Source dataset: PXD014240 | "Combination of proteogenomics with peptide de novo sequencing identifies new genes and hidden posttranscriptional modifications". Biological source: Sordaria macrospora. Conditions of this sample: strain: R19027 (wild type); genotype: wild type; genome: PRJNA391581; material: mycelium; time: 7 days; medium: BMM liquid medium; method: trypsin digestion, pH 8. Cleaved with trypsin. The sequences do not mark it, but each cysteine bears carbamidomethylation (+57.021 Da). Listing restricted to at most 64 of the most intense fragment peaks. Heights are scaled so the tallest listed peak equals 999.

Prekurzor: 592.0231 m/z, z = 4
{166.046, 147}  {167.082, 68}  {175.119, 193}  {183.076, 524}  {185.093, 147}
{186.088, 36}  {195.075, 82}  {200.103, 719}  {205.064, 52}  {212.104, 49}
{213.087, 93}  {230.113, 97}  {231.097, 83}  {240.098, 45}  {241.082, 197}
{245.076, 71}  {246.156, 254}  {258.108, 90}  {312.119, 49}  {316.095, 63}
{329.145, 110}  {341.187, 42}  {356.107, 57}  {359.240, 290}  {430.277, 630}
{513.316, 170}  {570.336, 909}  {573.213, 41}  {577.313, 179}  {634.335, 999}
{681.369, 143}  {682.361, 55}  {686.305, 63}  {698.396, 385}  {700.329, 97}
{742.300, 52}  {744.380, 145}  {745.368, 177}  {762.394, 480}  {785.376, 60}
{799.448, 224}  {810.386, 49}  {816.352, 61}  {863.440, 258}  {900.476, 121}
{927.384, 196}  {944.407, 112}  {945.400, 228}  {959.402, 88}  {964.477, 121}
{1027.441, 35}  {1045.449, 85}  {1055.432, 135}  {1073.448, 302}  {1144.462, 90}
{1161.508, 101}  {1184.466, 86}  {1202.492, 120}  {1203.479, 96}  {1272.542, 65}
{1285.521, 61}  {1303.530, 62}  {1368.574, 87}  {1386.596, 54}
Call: AQEEDETRGQQETTQGM[Oxidation]ALAR
P(correct): 0.99
Modifications: oxidation on M17
Chemical formula: C92H153N31O40S
Calculated monoisotopic mass: 2364.0612 Da
From protein: BTB domain-containing protein (SMACR_07310, A0A8S8ZHR1)
Protein positions: 239-259
Protein's organism: Sordaria macrospora
Peak assignments: 175.119 y1, 183.076 b2-NH3, 186.088 internal GQ, 200.103 b2, 205.064 internal GM[Oxidation], 212.104 internal TQ-H2O, 213.087 internal ET-H2O, 230.113 internal TQ, 231.097 internal ET, 240.098 internal QE-H2O, 245.076 internal ED, 246.156 y2, 258.108 internal QE, 312.119 b3-NH3, 329.145 b3, 359.240 y3, 430.277 y4, 513.316 y5-CH4SO, 570.336 y6-CH4SO, 573.213 b5, 577.313 y5, 634.335 y6, 698.396 y7-CH4SO, 745.368 y7-NH3, 762.394 y7, 863.440 y8, 959.402 b8, 964.477 y9, 1272.542 b11